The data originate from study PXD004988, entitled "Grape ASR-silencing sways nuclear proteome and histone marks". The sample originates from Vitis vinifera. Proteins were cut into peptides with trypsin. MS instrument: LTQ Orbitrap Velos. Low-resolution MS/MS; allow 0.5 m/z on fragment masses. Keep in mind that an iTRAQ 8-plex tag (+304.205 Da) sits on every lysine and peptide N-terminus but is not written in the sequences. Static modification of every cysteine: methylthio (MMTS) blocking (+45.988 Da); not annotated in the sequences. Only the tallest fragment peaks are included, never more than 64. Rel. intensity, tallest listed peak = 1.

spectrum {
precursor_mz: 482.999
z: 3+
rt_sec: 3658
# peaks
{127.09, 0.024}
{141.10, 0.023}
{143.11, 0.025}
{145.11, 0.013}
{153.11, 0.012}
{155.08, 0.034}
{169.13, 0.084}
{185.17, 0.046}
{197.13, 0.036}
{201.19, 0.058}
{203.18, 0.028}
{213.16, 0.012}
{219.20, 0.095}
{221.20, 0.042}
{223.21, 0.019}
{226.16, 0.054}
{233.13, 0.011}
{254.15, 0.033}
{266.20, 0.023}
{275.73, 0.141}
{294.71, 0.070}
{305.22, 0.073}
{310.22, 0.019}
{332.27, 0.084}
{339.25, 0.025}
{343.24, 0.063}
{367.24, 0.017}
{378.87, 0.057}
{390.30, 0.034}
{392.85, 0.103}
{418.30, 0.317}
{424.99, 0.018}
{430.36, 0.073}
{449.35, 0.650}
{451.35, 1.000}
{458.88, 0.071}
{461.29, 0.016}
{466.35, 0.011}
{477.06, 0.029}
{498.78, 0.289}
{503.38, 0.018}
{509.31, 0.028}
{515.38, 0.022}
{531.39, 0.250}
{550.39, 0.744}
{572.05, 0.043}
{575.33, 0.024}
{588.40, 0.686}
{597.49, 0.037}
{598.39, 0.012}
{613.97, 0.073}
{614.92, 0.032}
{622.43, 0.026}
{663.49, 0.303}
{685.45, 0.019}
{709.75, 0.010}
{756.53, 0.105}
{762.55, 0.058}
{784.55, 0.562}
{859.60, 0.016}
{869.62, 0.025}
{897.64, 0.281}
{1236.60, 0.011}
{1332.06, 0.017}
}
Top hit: LIGPVLVK, probability 99%
Formula: C55[13C]14H123N15[15N]2O15
Calculated mass: 1445.9795 Da
Matched intensity: 82%
Cleavages seen: 7 of 7
Observed mass: 1445.975 Da
Peaks accounted for: {"y1": 451.35, "y1++": 226.16, "y2": 550.39, "y2++": 275.73, "y3": 663.49, "y3++": 332.27, "y4": 762.55, "y5": 859.60, "y5++": 430.36, "y6++": 458.88, "y7++": 515.38, "b1": 418.30, "b2": 531.39, "b3": 588.40, "b4": 685.45, "b4++": 343.24, "b5": 784.55, "b5++": 392.85, "b6": 897.64, "b6++": 449.35, "b7++": 498.78, "a1": 390.30, "a5": 756.53, "parent-H2O+++": 477.06}